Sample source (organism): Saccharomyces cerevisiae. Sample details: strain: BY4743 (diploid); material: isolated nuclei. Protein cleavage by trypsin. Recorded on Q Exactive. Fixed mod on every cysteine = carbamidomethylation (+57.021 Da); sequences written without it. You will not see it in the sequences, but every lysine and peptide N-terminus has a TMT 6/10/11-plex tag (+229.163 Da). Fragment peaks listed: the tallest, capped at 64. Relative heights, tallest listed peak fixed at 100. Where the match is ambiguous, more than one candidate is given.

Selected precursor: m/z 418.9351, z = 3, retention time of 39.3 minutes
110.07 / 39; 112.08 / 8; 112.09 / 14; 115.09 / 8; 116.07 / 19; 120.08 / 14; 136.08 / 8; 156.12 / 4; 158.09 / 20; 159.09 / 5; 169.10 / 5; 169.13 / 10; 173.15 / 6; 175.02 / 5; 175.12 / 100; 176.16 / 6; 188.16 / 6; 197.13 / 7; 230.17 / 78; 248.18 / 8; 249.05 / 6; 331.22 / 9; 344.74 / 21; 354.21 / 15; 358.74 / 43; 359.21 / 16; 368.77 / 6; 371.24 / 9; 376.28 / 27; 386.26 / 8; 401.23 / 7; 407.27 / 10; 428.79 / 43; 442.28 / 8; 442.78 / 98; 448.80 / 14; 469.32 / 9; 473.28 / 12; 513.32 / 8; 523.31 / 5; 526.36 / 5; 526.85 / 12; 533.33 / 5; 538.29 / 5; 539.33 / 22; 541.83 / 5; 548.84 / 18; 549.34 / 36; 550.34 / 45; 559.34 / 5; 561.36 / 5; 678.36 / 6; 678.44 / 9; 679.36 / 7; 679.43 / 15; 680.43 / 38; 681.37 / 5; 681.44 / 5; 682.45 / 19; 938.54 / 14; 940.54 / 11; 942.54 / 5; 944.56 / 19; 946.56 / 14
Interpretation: EKPAPVR
Confidence in the match: 98%
Modifications: only the fixed ones; Calculated monoisotopic mass: 1253.7862 Da; Precursor error: -2.1 ppm; Explained intensity: 43%; Backbone bonds with an ion: 5 of 6; Protein match: Small ribosomal subunit protein uS19 (RPS15, Q01855); Position in protein: 71-77; Protein's organism: Saccharomyces cerevisiae; Residues whose order the peaks leave open: P5-V6
Labelled peaks:
ion	m/z
y_1	175.12
y_3	371.24
y_4	442.28
y_5	539.33
y_6++	448.80
b_1	359.21
b_2++	358.74
b_3++	407.27
b_4++	442.78
y_1-NH3	158.09
y_3-NH3	354.21
a_1	331.22
int KPA	526.36
imm. R-NH3	112.09
whole tag	230.17